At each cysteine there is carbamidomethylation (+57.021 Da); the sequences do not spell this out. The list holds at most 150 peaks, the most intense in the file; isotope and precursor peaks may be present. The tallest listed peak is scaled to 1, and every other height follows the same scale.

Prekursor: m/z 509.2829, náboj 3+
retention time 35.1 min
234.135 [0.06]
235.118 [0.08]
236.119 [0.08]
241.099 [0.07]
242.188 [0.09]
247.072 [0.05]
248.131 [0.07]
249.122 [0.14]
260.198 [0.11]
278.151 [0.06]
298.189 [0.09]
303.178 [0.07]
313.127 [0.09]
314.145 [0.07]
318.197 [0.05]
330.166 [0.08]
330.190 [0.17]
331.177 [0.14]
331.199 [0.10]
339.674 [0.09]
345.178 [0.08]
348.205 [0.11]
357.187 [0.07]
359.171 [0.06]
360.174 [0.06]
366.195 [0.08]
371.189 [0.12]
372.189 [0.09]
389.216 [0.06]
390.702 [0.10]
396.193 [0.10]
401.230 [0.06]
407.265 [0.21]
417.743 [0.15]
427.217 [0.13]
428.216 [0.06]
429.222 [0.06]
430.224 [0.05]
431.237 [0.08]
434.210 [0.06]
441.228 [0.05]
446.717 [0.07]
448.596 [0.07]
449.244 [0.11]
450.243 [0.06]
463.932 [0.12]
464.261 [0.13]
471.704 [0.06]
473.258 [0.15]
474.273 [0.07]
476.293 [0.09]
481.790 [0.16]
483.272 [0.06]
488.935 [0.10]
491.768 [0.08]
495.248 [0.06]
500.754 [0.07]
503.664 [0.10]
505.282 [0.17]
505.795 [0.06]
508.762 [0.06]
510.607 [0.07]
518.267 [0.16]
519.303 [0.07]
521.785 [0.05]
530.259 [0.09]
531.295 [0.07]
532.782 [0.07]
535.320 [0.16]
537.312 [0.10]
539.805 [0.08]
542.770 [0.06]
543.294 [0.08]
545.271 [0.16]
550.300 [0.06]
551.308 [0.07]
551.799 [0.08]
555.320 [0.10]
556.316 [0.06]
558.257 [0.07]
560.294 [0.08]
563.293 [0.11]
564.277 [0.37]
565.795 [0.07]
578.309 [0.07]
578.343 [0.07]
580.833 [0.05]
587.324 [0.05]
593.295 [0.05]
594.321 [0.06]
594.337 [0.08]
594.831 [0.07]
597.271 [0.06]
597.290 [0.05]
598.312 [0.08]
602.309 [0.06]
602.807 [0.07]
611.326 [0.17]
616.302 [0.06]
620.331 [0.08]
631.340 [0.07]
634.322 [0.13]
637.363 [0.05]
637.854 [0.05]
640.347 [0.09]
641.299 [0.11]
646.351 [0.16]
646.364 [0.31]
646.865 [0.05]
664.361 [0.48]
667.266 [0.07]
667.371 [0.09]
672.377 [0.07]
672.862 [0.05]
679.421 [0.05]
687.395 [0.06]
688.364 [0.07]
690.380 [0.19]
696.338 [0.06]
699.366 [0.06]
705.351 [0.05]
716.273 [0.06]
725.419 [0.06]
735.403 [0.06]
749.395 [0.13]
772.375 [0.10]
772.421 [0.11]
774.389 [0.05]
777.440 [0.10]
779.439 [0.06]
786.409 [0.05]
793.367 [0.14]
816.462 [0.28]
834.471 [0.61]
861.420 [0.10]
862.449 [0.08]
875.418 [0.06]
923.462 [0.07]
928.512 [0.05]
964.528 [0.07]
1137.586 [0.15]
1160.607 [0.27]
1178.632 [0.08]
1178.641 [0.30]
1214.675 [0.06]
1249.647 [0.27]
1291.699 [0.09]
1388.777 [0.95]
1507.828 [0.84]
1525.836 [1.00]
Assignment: HPLTDKGLEQFLK, 0.99
Mods: none; Chemical formula: C70H112N18O20; Calculated monoisotopic mass: 1524.8300 Da; Mass error: -2.1 ppm; Species: Caulobacter vibrioides; Precursor neutral mass: 1524.827 Da
Fragment annotation: prec (1525.836), y12 (1388.777), y7 (834.471), y5 (664.361), b5 (564.277), y11^2 (646.364), y10 (1178.641), y7-H2O (816.462), y3 (407.265), b12^2 (690.380), b3-H2O (330.190), y5-H2O (646.351), y8^2 (481.790), y4 (535.320), y7^2 (417.743), internal PLTD (427.217), b7 (749.395), b4 (449.244), b3 (348.205), y2 (260.198), y6 (777.440), y2-H2O (242.188), y11 (1291.699), b4-H2O (431.237), b7-H2O^2 (366.195), b10^2 (560.294), b2 (235.118), internal LTD (330.166), internal TDK (345.178), internal QFL (389.216), internal GLEQ (428.216), b4 iso1 (450.243), y11-H2O^2 (637.363), y11-NH3^2 (637.854), y11^2 iso1 (646.865)

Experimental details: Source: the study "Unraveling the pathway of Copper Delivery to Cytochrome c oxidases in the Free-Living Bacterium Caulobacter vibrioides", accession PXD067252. The sample is from Caulobacter vibrioides NA1000. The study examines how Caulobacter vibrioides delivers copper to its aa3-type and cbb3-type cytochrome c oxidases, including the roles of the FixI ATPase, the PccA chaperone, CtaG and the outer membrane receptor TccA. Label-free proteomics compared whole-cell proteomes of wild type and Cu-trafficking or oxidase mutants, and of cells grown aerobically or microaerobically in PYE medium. Experimental condition: strain: NA1000; material: whole cells. Proteins were proteolysed with trypsin. The instrument was timsTOF Pro.